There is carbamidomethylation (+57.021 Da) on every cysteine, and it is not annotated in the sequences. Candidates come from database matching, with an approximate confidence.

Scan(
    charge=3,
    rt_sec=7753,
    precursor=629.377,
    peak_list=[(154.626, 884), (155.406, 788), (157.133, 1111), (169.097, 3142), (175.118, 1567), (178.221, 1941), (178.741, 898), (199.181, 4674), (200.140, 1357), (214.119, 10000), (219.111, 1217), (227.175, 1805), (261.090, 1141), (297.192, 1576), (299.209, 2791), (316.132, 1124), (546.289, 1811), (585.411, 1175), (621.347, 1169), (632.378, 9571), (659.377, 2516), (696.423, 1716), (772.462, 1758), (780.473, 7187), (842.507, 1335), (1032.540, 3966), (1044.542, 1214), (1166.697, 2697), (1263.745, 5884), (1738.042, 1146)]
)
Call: AAALPAKPPNLDAALALLR (90%)
Mods: none; Monoisotopic mass: 1885.1149 Da; Matched intensity: 68%; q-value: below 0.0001; Source protein: Protein FAM89A (FAM89A, Q96GI7); Stretches of unproven order: P5-A6, P9-L11, D12-A14, L15-L18
Peak annotations: int(PA) = 169.097 | y1 = 175.118 | int(LL-CO) = 199.181 | int(AK) = 200.140 | b3 = 214.119 | int(LL) = 227.175 | int(PAK) = 297.192 | y5 = 585.411 | y12++ = 632.378 | y13++ = 696.423 | y15++ = 780.473 | y8 = 842.507 | y11 = 1166.697 | y12 = 1263.745

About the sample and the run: The sample under study is from Homo sapiens. The sample: material: retinal pigment epithelium, organelle-enriched fraction; clinical group: no AMD (Minnesota Grading System stage 1). Proteins were subjected to digestion with trypsin. Instrument | Orbitrap Fusion Lumos.